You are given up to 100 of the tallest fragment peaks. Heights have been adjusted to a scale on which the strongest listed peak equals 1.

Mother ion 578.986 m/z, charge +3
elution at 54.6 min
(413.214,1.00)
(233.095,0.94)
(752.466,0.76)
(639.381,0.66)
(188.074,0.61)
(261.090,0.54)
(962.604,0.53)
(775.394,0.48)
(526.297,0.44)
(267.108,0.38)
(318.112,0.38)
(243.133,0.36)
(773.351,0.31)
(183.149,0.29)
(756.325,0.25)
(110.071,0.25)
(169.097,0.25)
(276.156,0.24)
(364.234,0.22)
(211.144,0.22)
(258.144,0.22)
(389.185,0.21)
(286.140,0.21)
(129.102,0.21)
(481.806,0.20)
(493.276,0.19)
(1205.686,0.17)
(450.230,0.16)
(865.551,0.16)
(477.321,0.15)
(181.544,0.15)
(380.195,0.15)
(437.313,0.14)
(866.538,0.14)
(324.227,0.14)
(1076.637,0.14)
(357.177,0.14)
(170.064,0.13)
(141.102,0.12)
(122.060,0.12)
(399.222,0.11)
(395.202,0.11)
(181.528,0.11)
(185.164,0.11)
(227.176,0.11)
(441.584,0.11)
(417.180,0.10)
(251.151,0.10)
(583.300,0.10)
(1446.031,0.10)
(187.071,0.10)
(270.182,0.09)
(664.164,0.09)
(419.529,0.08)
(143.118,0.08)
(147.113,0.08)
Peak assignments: 147.113 y1 +K; 276.156 y2 +E; 413.214 y3 +H; 526.297 y4 +I; 639.381 y5 +L; 752.466 y6 +I; 865.551 y7 +L; 962.604 y8 +P; 481.806 y8++; 1076.637 y9 +N; 1205.686 y10 +E; 261.090 b2 +ME; 318.112 b3 +G; 417.180 b4 +V; 773.351 b7 +LEN; 129.102 y1-H2O; 258.144 y2-H2O; 395.202 y3-H2O; 756.325 b7-NH3; 233.095 a2; 389.185 a4; 183.149 int(PL-CO); 187.071 int(EG); 211.144 int(PL); 227.176 int(LI); 243.133 int(LE); 251.151 int(IH); 267.108 int(HE); 270.182 int(GVL); 286.140 int(EGV); 324.227 int(PLI); 357.177 int(LEN); 364.234 int(LIH); 380.195 int(IHE); 399.222 int(EGVL); 437.313 int(PLIL); 477.321 int(ILIH); 493.276 int(LIHE); 110.071 H immonium
Leading candidate: MEGVLENPLILIHEK 99%
Mods: none
Molecular formula: C78H131N19O23S
Monoisotopic mass: 1733.9386 Da
Intensity explained: 79%
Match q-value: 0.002

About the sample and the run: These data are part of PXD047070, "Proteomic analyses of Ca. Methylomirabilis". The sample was prepared from Methylomirabilis (SeqCode). Recorded for this sample: treatment: methane-dependent complete denitrification; method: LC-MS/MS data-dependent acquisition. Proteins were digested with trypsin. Ion dissociation was performed by HCD.